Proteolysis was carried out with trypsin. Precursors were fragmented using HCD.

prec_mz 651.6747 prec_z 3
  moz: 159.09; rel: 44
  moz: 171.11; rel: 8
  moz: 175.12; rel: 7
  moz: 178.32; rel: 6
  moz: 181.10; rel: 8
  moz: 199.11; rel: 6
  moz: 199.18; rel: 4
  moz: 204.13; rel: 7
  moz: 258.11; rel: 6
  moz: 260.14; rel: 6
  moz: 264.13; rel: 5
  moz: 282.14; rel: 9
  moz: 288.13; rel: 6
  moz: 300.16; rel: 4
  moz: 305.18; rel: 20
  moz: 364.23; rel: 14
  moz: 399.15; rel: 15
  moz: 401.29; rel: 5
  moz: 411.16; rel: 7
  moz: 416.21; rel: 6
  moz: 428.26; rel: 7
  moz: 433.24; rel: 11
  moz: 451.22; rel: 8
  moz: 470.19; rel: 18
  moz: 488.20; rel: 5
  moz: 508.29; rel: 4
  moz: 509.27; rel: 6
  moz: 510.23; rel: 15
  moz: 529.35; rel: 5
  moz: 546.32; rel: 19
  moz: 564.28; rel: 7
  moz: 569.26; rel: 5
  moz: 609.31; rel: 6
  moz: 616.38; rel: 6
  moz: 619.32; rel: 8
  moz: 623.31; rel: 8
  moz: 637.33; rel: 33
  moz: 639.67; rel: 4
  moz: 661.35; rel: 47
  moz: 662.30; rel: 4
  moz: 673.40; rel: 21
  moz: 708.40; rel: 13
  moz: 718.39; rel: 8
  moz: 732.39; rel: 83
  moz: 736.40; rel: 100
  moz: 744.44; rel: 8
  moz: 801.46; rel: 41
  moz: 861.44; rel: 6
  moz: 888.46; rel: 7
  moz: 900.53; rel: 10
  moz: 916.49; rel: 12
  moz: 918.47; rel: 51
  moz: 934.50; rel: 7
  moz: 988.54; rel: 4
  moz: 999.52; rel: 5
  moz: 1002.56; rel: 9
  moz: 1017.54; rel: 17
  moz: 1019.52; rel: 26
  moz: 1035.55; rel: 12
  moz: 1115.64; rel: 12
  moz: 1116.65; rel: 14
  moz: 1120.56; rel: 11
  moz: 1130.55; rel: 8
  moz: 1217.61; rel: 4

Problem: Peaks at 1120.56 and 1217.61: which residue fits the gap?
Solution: The gap is 97.05, which matches proline (P), residue mass 97.05.

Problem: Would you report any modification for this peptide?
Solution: No, none.

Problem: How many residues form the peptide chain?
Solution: It contains 18 residues.

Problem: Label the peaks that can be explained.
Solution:
204.13 y2 +GK
305.18 y3 +T
433.24 y4 +Q
546.32 y5 +L
661.35 y6 +D
732.39 y7 +A
918.47 y8 +W
1019.52 y9 +T
1120.56 y10 +T
1217.61 y11 +P
609.31 y11 2+
364.23 b3 +LLH
508.29 b5 +GS
637.33 b6 +E
736.40 b7 +V
934.50 b9 +PT
1035.55 b10 +T
416.21 y4-NH3
451.22 y8-NH3 2+
619.32 b6-H2O
718.39 b7-H2O
916.49 b9-H2O
1017.54 b10-H2O
509.27 b10-H2O 2+
199.18 a2
708.40 a7
171.11 internal PT-CO
181.10 internal PT-H2O
199.11 internal PT
260.14 internal TW-CO
282.14 internal PTT-H2O
288.13 internal TW
300.16 internal PTT
411.16 internal HGSE
159.09 Imm-W

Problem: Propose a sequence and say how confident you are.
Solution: LLHGSEVPTTWADLQTGK, probability 0.99
Likely also present: ETADAVPVKKPTTYSIVGAGSQILR, charge 4, m/z 651.11; its peaks: y1 175.12, y3 401.29, b5 488.20, y4 529.35, y5 616.38, y6 673.40, y7 744.44, y8 801.46, y9 900.53